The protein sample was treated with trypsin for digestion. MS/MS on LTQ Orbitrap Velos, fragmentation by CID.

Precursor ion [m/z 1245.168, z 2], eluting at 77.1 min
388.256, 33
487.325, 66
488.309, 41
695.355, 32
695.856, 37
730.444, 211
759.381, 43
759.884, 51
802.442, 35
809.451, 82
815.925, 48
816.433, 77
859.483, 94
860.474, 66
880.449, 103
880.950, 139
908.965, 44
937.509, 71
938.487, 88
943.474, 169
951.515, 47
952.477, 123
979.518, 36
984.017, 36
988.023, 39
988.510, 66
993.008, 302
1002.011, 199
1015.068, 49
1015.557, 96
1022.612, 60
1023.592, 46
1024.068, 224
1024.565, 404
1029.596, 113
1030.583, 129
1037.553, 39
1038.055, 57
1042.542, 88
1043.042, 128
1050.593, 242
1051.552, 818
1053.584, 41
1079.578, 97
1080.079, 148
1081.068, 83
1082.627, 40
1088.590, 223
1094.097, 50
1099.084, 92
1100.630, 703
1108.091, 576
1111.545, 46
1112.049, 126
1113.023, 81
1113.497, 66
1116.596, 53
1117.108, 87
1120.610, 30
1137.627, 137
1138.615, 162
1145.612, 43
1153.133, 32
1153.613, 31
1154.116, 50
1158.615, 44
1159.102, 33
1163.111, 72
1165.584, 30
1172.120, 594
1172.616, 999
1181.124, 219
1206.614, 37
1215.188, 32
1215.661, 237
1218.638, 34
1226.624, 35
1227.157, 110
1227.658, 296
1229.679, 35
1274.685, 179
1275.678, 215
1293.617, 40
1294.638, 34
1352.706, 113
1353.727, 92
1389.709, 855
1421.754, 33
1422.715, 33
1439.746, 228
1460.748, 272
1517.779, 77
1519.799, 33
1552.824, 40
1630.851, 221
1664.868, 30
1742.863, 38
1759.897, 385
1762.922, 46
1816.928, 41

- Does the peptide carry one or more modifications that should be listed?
  Yes. What should be reported: deamidation on N12.

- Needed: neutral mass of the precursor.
  2488.321 Da. Working: subtract the proton mass 1.00728 from the m/z, then multiply by 2.

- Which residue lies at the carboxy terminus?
  Lysine, symbol K.

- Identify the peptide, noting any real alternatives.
  ALEEPLRQISHN[+0.9840]AGLEGSVVLQK (secure, 99%)

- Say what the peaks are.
  y3 388.256 | y4 487.325 | y7 730.444 | y8 859.483 | y10 1029.596 | y11 1100.630 | y12 1215.661 | y13 1352.706 | y14 1439.746 | y15 1552.824 | y19^2 1024.068 | y20^2 1088.590 | b7 809.451 | b8 937.509 | b9 1050.593 | b10 1137.627 | b11 1274.685 | b12 1389.709 | b12^2 695.355 | b13 1460.748 | b14 1517.779 | b14^2 759.381 | b15 1630.851 | b15^2 815.925 | b16 1759.897 | b16^2 880.449 | b17 1816.928 | b17^2 908.965 | b18^2 952.477 | b19^2 1002.011 | b20^2 1051.552 | b21^2 1108.091 | b22^2 1172.120 | y11-H2O 1082.627 | y14-H2O 1421.754 | y14-NH3 1422.715 | y19-H2O^2 1015.068 | y19-NH3^2 1015.557 | y20-H2O^2 1079.578 | y20-NH3^2 1080.079 | b10-NH3 1120.610 | b16-NH3 1742.863 | b18-H2O^2 943.474 | b19-H2O^2 993.008 | b20-H2O^2 1042.542 | b20-NH3^2 1043.042 | b21-H2O^2 1099.084 | b22-H2O^2 1163.111 | b12^2 13C 695.856 | b14^2 13C 759.884 | b15^2 13C 816.433 | b16^2 13C 880.950 | y19^2 13C 1024.565 | b22^2 13C 1172.616 | b11 13C 1275.678

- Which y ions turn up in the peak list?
  y3, y4, y7, y8, y10, y11, y12, y13, y14, y15, y19 and y20.

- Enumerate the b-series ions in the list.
  b7, b8, b9, b10, b11, b12, b13, b14, b15, b16, b17, b18, b19, b20, b21 and b22.